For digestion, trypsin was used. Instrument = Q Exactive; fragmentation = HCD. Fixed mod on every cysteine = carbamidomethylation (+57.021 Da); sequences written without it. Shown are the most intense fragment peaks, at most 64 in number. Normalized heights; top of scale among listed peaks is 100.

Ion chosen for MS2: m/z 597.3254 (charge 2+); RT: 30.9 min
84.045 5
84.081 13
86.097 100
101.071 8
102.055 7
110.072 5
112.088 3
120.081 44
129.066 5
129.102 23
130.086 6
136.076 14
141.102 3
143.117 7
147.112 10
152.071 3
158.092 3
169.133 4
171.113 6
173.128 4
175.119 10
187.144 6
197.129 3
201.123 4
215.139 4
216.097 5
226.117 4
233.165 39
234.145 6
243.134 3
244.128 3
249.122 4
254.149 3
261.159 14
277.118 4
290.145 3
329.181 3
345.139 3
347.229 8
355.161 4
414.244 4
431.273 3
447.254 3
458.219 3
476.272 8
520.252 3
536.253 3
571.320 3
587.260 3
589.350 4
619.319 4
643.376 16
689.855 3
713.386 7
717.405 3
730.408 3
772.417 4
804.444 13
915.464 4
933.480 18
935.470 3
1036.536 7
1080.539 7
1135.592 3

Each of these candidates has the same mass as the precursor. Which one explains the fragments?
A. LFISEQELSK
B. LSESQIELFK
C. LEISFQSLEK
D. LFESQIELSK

It's D: LFESQIELSK. Matched b and y ions per candidate: 7 for A, 3 for B, 4 for C and 10 for D.

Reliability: firm, 99%
Peak labels: 84.045 (imm(E-H2O)), 84.081 (imm(K-NH3)), 86.097 (imm(L/I)), 101.071 (imm(Q)), 102.055 (imm(E)), 120.081 (imm(F)), 129.102 (y1-H2O), 130.086 (y1-NH3), 147.112 (y1), 173.128 (internal LS-CO), 201.123 (internal LS), 215.139 (internal IE-CO), 216.097 (internal SQ), 233.165 (a2), 234.145 (y2), 243.134 (internal IE), 249.122 (internal FE-CO), 261.159 (b2), 277.118 (internal FE), 329.181 (internal SQI), 345.139 (internal ESQ), 347.229 (y3), 476.272 (y4), 589.350 (y5), 717.405 (y6), 804.444 (y7), 915.464 (y8-H2O), 933.480 (y8), 1080.539 (y9)